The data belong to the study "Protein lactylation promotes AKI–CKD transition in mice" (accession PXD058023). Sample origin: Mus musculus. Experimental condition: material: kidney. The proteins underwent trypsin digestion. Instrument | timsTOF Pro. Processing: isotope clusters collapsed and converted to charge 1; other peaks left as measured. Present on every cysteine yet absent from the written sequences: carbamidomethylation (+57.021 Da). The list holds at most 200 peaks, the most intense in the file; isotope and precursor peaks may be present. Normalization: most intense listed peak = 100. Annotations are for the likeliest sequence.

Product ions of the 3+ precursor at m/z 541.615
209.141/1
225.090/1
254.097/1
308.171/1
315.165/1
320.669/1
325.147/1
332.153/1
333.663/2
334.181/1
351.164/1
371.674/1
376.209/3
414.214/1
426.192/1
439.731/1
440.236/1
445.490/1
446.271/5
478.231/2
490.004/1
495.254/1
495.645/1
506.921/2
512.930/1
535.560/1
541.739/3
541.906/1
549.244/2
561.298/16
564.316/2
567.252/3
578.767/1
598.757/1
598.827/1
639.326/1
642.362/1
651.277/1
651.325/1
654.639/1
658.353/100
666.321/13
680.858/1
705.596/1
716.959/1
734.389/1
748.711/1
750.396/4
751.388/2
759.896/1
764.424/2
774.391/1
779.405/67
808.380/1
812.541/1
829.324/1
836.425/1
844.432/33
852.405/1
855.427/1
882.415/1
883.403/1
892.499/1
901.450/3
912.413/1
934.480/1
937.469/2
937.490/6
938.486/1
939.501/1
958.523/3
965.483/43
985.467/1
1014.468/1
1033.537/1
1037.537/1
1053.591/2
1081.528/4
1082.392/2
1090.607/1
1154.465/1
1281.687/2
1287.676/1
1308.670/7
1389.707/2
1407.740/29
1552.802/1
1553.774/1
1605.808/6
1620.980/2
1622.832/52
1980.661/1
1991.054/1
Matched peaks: 446.271 [y3]; 561.298 [y4]; 658.353 [y5]; 844.432 [y6]; 1308.670 [y10]; 1407.740 [y11]; 315.165 [b3]; 567.252 [b5]; 666.321 [b6]; 333.663 [b6^2]; 779.405 [b7]; 965.483 [b8]; 939.501 [y7-18]; 549.244 [b5-18]; 325.147 [b6-17^2]; 937.490 [a8]; 1622.832 [prec]; 938.486 [a8 13C]
Assignment: SQVDHVIWPDGK[+86.0368]R
Estimated confidence: fairly high
Chemical formula: C72H111N21O22; Intensity explained: 79%; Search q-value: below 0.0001; Observed mass: 1621.823 Da; Order taken from the database: S1-Q2, D4-H5, G11-R13